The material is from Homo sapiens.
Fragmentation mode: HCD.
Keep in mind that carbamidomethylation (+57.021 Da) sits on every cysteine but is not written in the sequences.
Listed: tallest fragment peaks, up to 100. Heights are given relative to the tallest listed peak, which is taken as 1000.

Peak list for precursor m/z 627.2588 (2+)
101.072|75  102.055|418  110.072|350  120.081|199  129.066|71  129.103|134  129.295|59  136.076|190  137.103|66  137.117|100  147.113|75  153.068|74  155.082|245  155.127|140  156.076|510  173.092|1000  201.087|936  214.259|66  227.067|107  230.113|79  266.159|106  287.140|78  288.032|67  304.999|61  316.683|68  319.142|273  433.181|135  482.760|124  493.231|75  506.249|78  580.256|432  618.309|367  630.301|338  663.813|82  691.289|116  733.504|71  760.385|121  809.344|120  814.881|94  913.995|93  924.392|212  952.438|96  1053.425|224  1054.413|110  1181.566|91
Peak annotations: 156.076 [y1 +H], 319.142 [y2 +Y], 433.181 [y3 +N], 580.256 [y4 +F], 809.344 [y6 +TQ], 924.392 [y7 +D], 1053.425 [y8 +E], 201.087 [b2 +AE], 691.289 [y5-NH3], 173.092 [a2], 230.113 [int TQ], 101.072 [Q immonium], 102.055 [E immonium], 110.072 [H immonium], 120.081 [F immonium], 136.076 [Y immonium]
Putative peptide: AEEDTQFNYH [99%]